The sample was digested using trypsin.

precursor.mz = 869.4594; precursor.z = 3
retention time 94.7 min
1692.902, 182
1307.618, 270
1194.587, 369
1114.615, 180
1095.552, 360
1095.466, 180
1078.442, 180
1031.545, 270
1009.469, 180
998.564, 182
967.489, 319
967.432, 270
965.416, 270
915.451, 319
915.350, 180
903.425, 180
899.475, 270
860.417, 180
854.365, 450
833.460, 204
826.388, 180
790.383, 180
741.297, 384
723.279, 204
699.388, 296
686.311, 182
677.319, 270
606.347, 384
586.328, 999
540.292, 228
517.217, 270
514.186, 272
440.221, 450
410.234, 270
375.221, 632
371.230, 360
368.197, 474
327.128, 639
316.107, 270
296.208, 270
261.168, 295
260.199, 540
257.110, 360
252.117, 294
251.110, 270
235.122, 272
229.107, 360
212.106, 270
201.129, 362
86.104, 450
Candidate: DM[+15.9949]VQNHLLQVLSLIATDLPNDLK (good, 90%)
Modifications: oxidation on M2
Elemental formula: C114H192N30O37S
Calculated monoisotopic mass: 2605.3785 Da
Matched intensity: 39%
Backbone bonds with an ion: 10 of 22
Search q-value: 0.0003
Source protein: Glucose-6-phosphate 1-dehydrogenase (zwf, Q9ZKB2)
Position in protein: 220-242
Organism: Helicobacter pylori
Neutral mass: 2605.356 Da
Peak identities:
1692.902, 182 <unassigned>
1307.618, 270 <unassigned>
1194.587, 369 <b10>
1114.615, 180 <y20-NH3²⁺>
1095.552, 360 <b9>
1095.466, 180 <unassigned>
1078.442, 180 <unassigned>
1031.545, 270 <unassigned>
1009.469, 180 <unassigned>
998.564, 182 <unassigned>
967.489, 319 <b8>
967.432, 270 <unassigned>
965.416, 270 <unassigned>
915.451, 319 <y8>
915.350, 180 <unassigned>
903.425, 180 <unassigned>
899.475, 270 <unassigned>
860.417, 180 <unassigned>
854.365, 450 <b7>
833.460, 204 <unassigned>
826.388, 180 <a7>
790.383, 180 <b7-CH4SO>
741.297, 384 <b6>
723.279, 204 <b6-H2O>
699.388, 296 <y6>
686.311, 182 <unassigned>
677.319, 270 <unassigned>
606.347, 384 <unassigned>
586.328, 999 <y5>
540.292, 228 <unassigned>
517.217, 270 <unassigned>
514.186, 272 <unassigned>
440.221, 450 <unassigned>
410.234, 270 <unassigned>
375.221, 632 <y3>
371.230, 360 <unassigned>
368.197, 474 <unassigned>
327.128, 639 <internal-PND>
316.107, 270 <unassigned>
296.208, 270 <unassigned>
261.168, 295 <unassigned>
260.199, 540 <y2>
257.110, 360 <unassigned>
252.117, 294 <unassigned>
251.110, 270 <unassigned>
235.122, 272 <unassigned>
229.107, 360 <unassigned>
212.106, 270 <unassigned>
201.129, 362 <unassigned>
86.104, 450 <unassigned>